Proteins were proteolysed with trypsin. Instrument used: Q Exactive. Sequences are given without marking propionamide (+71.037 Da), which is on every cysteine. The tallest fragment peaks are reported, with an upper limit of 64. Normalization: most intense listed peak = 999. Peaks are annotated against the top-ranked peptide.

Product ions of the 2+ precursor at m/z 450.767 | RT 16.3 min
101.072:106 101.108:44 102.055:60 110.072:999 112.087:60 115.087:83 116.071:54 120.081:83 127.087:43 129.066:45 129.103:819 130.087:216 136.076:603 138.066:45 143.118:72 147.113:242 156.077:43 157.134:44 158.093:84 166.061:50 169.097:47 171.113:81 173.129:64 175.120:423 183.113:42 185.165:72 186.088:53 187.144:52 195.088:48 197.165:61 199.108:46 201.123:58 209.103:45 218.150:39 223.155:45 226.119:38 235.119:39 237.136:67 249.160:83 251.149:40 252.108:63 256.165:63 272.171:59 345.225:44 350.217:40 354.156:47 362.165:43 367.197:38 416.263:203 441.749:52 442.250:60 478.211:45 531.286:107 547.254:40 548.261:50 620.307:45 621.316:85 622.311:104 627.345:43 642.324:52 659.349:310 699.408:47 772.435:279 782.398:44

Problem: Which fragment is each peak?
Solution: 175.12 = y1 +R, 345.23 = y3 +GI, 416.26 = y4 +A, 531.29 = y5 +D, 659.35 = y6 +Q, 772.44 = y7 +L, 158.09 = y1-NH3, 642.32 = y6-NH3, 101.11 = a1, 442.25 = p-NH3^2, 101.07 = imm Q, 112.09 = imm R-NH3

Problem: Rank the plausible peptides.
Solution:
* KLQDAGIR - 99%